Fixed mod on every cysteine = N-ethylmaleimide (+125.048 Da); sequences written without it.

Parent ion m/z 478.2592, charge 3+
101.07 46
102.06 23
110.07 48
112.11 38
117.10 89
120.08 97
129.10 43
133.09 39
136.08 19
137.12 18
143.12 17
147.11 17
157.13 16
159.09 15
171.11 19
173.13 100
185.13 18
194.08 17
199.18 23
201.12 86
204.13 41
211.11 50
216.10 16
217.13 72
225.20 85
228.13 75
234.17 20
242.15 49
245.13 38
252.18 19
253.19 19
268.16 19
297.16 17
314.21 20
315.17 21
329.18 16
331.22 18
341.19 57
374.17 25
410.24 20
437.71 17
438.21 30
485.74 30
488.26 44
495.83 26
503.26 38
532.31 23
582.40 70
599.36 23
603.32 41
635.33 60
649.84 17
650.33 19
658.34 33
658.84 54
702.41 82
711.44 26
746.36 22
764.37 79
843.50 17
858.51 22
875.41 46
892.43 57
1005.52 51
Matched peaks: SL-CO internal 173.13, imm. F 120.08, SL internal 201.12, y6 764.37, b2 228.13, y5 635.33, y3 341.19, y7 892.43, y11-NH3^2 658.84, y8 1005.52, b2-NH3 211.11, LQ internal 242.15, imm. H 110.07, imm. Q 101.07, y7-NH3 875.41, y4 488.26, y1-H2O 129.10, y2 204.13, y10^2 603.32, y8^2 503.26, y11-H2O^2 658.34, y7-NH3^2 438.21, imm. E 102.06, y6-H2O 746.36, b3 315.17, b4-H2O 410.24, SLL internal 314.21, b3-H2O 297.16, y1 147.11, y7-H2O^2 437.71, QSL internal 329.18, QS internal 216.10
Possible identities:
1. VQSLLQEFFHGK (prob. 0.99)
Modified residues: none | Calculated monoisotopic mass: 1431.7510 Da | Explained intensity: 59% | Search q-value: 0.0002 | Measured neutral mass: 1431.756 Da

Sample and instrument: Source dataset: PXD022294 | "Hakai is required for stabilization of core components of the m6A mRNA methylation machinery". The sample derives from Drosophila melanogaster. Sample conditions: strain: S2R+; material: cells; silac mix: Hakai knockdown (heavy) vs lacZ control knockdown (light), forward. Enzyme used for proteolysis: trypsin. How were the spectra acquired? On Q Exactive Plus, using HCD.